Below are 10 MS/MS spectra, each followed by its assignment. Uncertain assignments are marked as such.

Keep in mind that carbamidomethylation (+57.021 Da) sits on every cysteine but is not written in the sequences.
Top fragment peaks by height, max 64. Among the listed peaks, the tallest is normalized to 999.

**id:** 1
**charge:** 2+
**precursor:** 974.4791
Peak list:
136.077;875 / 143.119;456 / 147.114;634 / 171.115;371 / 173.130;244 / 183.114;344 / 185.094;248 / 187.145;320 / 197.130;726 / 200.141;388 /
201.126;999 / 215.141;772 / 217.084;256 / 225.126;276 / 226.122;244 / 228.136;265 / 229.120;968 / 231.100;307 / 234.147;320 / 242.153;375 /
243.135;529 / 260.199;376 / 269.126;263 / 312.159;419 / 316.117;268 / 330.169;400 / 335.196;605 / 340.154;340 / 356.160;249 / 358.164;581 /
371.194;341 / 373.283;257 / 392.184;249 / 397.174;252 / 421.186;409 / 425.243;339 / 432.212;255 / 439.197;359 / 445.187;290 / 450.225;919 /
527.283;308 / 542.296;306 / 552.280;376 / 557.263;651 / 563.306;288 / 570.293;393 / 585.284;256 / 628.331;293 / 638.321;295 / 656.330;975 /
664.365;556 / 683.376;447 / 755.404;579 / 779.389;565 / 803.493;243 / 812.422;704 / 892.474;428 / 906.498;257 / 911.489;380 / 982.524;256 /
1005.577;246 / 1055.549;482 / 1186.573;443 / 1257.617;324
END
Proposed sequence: unassigned

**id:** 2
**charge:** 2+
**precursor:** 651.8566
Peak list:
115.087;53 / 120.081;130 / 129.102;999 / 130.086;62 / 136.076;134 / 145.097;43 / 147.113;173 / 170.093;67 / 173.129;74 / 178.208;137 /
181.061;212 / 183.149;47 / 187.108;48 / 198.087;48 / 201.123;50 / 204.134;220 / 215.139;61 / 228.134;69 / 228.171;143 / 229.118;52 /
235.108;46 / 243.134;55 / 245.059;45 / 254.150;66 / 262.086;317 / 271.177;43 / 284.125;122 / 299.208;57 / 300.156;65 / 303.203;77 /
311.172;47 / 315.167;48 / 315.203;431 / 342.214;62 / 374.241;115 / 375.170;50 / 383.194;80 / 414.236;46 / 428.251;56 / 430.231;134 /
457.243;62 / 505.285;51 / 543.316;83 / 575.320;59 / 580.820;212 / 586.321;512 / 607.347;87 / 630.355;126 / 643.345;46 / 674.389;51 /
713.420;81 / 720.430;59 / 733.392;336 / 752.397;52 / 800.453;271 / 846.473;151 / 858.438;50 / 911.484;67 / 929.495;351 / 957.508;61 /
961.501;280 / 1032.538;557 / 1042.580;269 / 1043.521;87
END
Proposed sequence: [+42.0106]-VKADIFPDAVGK picked at isotope +1 [highly likely, 90%]
Annotated peaks: {"147.11": "y1", "204.13": "y2", "303.20": "y3", "374.24": "y4", "586.32": "y6", "733.39": "y7", "846.47": "y8", "961.50": "y9", "1032.54": "y10", "580.82": "y11++", "129.10": "y1-H2O", "130.09": "y1-NH3", "187.11": "y2-NH3", "228.13": "int AVG", "284.13": "int PDA", "300.16": "int ADI", "315.17": "int KAD", "383.19": "int PDAV", "428.25": "int KADI", "120.08": "imm F"}

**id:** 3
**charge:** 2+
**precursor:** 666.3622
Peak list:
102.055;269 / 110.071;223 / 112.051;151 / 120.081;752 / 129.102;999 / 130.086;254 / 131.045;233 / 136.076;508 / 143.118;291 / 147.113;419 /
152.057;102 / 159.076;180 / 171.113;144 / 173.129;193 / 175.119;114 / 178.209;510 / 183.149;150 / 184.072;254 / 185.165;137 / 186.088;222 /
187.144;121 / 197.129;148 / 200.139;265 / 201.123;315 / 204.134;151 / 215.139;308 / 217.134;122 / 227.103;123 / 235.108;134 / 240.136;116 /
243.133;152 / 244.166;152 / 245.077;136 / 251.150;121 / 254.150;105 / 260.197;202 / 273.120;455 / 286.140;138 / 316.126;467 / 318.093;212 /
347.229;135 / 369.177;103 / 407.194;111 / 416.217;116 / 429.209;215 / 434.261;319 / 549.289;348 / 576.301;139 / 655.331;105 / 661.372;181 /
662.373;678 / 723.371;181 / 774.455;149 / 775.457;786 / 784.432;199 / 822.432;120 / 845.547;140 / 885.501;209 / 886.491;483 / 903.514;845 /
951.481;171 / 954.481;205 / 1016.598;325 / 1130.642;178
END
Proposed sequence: [+42.0106]-SAN[+0.9840]IQILDSSLK [more likely than not, 80%]; else [+42.0106]-SANIQILDSSLK picked at isotope +1 [less likely, 5%]
Annotated peaks, assuming the first: {"147.11": "y1", "260.20": "y2", "347.23": "y3", "434.26": "y4", "549.29": "y5", "662.37": "y6", "775.46": "y7", "903.51": "y8", "1016.60": "y9", "129.10": "y1-H2O", "130.09": "y1-NH3", "885.50": "y8-H2O", "886.49": "y8-NH3", "102.06": "a1"}

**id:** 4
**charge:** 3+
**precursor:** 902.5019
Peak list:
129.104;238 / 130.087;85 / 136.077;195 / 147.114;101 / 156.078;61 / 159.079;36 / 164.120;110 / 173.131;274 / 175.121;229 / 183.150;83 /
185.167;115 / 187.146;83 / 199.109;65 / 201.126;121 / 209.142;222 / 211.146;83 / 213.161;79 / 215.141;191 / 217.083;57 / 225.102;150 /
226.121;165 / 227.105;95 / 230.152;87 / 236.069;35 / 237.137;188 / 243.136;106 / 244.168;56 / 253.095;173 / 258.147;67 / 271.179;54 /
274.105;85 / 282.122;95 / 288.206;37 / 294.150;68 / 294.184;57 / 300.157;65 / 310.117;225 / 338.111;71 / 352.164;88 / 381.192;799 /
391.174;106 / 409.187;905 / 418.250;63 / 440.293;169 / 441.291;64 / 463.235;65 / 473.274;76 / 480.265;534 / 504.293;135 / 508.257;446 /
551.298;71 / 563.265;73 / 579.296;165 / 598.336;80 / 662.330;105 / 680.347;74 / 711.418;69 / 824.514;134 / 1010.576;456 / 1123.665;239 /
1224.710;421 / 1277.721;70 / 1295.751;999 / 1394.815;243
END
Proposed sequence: not identified

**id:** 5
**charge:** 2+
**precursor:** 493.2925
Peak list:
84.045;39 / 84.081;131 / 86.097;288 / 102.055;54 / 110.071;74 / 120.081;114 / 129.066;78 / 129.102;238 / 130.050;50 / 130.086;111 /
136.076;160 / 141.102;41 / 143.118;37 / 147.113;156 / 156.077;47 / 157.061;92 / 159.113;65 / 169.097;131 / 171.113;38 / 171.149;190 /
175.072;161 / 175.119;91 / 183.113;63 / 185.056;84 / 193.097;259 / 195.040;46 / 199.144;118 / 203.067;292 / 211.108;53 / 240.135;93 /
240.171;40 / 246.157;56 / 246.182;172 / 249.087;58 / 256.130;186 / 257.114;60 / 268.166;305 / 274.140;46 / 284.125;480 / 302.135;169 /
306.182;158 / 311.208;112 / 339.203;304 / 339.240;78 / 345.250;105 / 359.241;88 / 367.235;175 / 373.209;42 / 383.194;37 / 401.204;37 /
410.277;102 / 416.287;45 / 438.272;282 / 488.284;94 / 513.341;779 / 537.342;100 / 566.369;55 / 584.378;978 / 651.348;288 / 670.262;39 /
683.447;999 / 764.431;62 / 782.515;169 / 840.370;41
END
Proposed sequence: N[+0.9840]SVVAPAVVK picked at isotope +1 [almost certain, 99%]
Annotated peaks: {"147.11": "y1", "246.18": "y2", "345.25": "y3", "416.29": "y4", "513.34": "y5", "584.38": "y6", "683.45": "y7", "782.52": "y8", "203.07": "b2", "302.14": "b3", "401.20": "b4", "129.10": "y1-H2O", "130.09": "y1-NH3", "185.06": "b2-H2O", "284.13": "b3-H2O", "383.19": "b4-H2O", "175.07": "a2", "274.14": "a3", "373.21": "a4", "141.10": "int AP-CO", "143.12": "int VA-CO", "169.10": "int AP", "171.11": "int VA", "171.15": "int VV-CO", "199.14": "int VV", "240.14": "int APA", "268.17": "int VAP", "339.20": "int VAPA", "367.24": "int VVAP", "84.08": "imm K-NH3"}

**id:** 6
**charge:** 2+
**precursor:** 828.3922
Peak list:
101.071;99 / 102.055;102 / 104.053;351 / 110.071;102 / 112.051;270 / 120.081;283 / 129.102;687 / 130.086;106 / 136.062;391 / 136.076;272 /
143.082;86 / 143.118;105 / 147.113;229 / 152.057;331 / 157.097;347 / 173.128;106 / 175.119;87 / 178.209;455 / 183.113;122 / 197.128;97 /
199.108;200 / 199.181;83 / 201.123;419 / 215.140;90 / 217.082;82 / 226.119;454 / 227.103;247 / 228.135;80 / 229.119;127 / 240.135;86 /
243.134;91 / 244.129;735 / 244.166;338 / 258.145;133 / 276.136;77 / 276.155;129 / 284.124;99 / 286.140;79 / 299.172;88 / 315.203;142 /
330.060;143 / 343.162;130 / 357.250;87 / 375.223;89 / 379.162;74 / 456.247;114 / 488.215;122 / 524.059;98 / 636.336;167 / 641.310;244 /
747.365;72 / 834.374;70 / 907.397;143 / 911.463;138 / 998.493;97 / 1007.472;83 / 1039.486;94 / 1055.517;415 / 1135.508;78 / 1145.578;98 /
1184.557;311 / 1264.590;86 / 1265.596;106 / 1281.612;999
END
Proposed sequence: [+42.0106]-ISMPEGSFQNFVEK picked at isotope +1 [almost certain, 99%]
Annotated peaks: {"147.11": "y1", "276.16": "y2", "375.22": "y3", "636.34": "y5", "911.46": "y7", "998.49": "y8", "1055.52": "y9", "1184.56": "y10", "1281.61": "y11", "641.31": "y11++", "243.13": "b2", "129.10": "y1-H2O", "130.09": "y1-NH3", "258.15": "y2-H2O", "747.37": "y6-NH3", "1264.59": "y11-NH3", "215.14": "a2", "284.12": "int PEG", "101.07": "imm Q", "102.06": "imm E", "104.05": "imm M", "120.08": "imm F", "1265.60": "y11-NH3 iso1"}

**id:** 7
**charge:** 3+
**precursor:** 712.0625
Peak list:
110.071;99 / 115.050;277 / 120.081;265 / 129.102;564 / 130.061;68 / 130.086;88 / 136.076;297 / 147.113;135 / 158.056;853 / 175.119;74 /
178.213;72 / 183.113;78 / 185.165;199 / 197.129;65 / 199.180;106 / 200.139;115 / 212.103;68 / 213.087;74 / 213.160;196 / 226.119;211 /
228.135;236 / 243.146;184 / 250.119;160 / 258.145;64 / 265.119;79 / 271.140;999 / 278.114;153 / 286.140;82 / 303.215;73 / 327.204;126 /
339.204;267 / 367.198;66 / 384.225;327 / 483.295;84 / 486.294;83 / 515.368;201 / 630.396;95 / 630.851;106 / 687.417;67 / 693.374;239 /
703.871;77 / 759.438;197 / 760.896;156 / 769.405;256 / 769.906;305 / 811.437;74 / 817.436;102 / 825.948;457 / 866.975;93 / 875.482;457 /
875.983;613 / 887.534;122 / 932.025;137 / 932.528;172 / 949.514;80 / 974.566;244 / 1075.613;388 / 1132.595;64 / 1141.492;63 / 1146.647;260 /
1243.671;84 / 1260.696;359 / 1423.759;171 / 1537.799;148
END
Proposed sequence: not identified

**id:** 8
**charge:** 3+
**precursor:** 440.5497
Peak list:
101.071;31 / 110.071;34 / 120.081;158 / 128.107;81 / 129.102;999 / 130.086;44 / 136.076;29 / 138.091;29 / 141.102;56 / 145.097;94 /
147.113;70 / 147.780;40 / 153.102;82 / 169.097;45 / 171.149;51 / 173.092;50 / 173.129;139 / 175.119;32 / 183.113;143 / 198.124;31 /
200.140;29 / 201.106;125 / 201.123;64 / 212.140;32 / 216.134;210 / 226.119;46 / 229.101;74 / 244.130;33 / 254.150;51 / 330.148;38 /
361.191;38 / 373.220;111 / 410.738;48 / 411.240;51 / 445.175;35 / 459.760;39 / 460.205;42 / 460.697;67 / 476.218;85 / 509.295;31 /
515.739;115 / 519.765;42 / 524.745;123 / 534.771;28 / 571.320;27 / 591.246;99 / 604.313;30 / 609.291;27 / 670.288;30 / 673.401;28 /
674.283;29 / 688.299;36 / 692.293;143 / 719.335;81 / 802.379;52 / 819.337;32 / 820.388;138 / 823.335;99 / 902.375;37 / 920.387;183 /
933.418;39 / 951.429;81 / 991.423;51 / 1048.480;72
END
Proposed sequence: unidentified

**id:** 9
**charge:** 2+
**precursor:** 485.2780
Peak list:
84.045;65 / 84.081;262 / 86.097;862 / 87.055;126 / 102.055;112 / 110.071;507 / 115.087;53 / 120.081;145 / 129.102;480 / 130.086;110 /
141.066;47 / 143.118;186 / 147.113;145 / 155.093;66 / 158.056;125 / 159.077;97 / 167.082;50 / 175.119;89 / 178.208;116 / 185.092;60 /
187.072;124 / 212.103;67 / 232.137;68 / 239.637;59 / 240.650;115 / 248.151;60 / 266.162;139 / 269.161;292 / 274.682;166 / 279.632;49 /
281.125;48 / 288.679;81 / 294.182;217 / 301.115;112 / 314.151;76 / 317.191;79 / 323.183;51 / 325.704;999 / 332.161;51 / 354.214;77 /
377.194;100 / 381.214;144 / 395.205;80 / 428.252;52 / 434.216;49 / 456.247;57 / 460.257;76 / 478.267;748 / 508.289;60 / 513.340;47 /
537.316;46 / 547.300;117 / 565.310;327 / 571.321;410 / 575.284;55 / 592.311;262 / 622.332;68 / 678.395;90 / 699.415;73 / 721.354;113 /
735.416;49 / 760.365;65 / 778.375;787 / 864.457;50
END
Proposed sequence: KYLN[+0.9840]RFK [almost certain, 99%]
Annotated peaks: {"147.11": "y1", "294.18": "y2", "565.31": "y4", "678.40": "y5", "129.10": "y1-H2O", "130.09": "y1-NH3", "547.30": "y4-H2O", "84.08": "imm K-NH3", "86.10": "imm L/I", "120.08": "imm F"}

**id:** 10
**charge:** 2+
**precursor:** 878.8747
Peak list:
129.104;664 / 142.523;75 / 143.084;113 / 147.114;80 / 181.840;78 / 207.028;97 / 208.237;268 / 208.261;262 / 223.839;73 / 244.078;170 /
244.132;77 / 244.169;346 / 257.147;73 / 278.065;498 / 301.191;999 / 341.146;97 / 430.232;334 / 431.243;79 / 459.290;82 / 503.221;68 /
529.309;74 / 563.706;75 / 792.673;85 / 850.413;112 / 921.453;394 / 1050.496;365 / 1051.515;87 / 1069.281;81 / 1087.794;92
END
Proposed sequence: no peptide assigned

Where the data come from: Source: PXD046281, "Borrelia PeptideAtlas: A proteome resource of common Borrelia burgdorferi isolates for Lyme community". organism=Borreliella burgdorferi.